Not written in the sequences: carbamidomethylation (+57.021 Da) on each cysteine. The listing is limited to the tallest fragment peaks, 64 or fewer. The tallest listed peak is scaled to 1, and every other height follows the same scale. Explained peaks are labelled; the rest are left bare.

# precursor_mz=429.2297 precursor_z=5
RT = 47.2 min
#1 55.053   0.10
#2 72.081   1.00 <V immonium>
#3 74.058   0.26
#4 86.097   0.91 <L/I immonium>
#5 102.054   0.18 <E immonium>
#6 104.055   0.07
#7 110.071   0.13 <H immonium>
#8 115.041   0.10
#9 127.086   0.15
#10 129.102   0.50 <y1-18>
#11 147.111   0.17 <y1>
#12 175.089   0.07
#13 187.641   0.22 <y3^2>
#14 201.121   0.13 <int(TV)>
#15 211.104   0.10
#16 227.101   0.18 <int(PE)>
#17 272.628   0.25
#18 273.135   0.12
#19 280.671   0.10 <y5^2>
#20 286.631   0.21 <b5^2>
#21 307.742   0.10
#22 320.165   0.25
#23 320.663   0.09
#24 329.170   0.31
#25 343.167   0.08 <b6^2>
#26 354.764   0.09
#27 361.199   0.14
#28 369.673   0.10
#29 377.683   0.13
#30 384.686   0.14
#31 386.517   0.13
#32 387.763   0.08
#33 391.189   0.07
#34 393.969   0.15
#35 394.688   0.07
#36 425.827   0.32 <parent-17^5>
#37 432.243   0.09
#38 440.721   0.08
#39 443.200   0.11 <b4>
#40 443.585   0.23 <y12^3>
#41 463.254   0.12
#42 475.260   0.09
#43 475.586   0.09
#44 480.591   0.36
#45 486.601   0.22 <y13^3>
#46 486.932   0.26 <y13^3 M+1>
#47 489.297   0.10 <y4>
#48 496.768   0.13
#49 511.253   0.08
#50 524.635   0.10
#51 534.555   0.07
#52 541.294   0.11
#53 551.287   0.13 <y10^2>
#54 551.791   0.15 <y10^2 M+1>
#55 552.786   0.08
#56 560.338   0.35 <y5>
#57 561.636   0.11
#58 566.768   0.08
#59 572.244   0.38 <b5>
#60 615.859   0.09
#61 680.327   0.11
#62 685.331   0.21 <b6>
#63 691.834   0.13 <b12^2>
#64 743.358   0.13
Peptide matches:
#1 GTHFEIEVKPEDTVADVKK (prob. 99%)
Modifications: none | Chemical formula: C95H152N24O32 | Monoisotopic mass: 2141.1004 Da | Matched intensity: 56% | Cleavages seen: 10 of 18 | Measured neutral mass: 2141.112 Da | Residues the ladder does not order: G1-F4, V8-K9, P10-D12, T13-V14, V17-K18

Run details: Source organism: Morus alba. Recorded for this sample: material: suspension culture cells; extract: total protein, phenol extraction, tryptic digest; time: 72 h. Digestion of the proteins employed trypsin. Acquired on 6550 iFunnel Q-TOF LC/MS with CID.